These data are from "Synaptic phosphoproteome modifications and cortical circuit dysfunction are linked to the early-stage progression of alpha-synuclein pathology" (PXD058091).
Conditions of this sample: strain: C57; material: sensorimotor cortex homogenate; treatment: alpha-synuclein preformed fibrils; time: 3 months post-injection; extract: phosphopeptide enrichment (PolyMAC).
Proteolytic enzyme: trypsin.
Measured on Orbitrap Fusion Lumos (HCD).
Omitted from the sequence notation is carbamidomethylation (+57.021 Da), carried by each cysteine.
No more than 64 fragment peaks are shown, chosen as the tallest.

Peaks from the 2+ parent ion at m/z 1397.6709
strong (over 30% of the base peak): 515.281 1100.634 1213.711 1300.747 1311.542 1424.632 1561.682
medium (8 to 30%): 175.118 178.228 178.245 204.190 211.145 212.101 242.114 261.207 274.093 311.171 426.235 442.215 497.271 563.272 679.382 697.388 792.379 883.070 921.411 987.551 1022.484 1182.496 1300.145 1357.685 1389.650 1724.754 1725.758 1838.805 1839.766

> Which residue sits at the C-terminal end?
Arginine, R.

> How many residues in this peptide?
24 amino acid residues.

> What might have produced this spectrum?
AALTSALSIQNYHLECTETQAWMR, secure

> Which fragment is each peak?
175.118	y1
563.272	y4
792.379	y6
921.411	y7
1022.484	y8
1182.496	y9
1311.542	y10
1424.632	y11
1561.682	y12
1724.754	y13
1838.805	y14
515.281	b6
426.235	b5-H2O
497.271	b6-H2O
697.388	b8-H2O
1725.758	y13 iso1

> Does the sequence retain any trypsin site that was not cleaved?
None present.

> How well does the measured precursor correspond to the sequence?
Error in ppm: +2.1 (calculated m/z 1397.6680).